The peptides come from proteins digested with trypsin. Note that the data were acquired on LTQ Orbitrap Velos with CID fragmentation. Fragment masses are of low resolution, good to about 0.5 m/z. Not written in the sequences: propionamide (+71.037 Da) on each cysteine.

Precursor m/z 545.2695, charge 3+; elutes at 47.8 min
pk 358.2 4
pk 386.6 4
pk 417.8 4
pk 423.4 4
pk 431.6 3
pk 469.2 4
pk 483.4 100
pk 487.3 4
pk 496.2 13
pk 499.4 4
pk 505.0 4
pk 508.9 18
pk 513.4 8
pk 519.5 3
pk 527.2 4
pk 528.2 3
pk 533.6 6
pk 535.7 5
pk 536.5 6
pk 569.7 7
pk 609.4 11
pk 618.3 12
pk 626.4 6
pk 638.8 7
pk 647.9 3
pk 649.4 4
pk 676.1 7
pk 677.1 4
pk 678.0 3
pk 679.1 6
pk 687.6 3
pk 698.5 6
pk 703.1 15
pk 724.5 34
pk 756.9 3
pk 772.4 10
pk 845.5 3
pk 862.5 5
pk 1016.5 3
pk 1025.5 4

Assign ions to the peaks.
m/z 496.2: y4
m/z 609.4: y5 +I
m/z 772.4: y6 +Y
m/z 1016.5: y8 +PF
m/z 508.9: y8^2
m/z 638.8: y10^2 +EM
m/z 703.1: y11^2 +Q
m/z 487.3: b4
m/z 618.3: b5 +M
m/z 862.5: b7 +PF
m/z 1025.5: b8 +Y
m/z 513.4: b8^2
m/z 845.5: b7-NH3

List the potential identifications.
1) KTQEMPFYIYADK, probability 0.99

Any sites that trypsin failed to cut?
Total missed: 1 (after K1).

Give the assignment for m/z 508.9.
m/z 508.9 is labelled y8^2, which refers to the last 8 residues (PFYIYADK), charge 2+.

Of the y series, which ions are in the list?
y4, y5, y6, y8, y10 and y11.